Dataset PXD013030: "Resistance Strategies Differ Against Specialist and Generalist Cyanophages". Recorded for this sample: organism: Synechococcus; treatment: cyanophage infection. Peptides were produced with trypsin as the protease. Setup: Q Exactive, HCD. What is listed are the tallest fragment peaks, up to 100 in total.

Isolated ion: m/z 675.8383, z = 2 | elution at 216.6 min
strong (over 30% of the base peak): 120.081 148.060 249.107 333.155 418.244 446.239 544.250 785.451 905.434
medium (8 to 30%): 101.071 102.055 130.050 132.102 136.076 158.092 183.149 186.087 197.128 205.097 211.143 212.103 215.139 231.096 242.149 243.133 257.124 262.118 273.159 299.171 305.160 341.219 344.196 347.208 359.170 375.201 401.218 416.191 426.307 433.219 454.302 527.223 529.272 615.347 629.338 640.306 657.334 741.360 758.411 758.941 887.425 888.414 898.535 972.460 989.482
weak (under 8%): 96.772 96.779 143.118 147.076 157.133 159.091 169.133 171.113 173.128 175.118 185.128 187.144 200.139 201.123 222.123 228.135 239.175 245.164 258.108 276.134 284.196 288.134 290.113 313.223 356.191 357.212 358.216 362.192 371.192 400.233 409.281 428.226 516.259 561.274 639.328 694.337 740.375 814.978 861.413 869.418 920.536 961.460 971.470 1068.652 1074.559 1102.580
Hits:
#1 AGFGLPNFGQLTE 0.99
Calculated mass: 1349.6616 Da | Error: +0.4 ppm | Intensity explained: 52% | Cleavages seen: 7 of 12 | Specificity: one end was not made by the enzyme | Order taken from the database: A1-F3, P6-N7, F8-Q10
Fragment matches:
101.071  a2
102.055  imm(E)
120.081  imm(F)
130.050  y1-H2O
148.060  y1
231.096  y2-H2O
249.107  y2
262.118  internal GFG
276.134  b3
299.171  internal GQL
305.160  a4
333.155  b4
359.170  internal PNF
362.192  y3
375.201  internal GFGL
416.191  internal PNFG
418.244  a5
428.226  b5-H2O
446.239  b5
544.250  internal PNFGQ
629.338  a7
639.328  b7-H2O
640.306  b7-NH3
657.334  b7
694.337  y6
887.425  y8-H2O
888.414  y8-NH3
905.434  y8
971.470  b10-H2O
972.460  b10-NH3
989.482  b10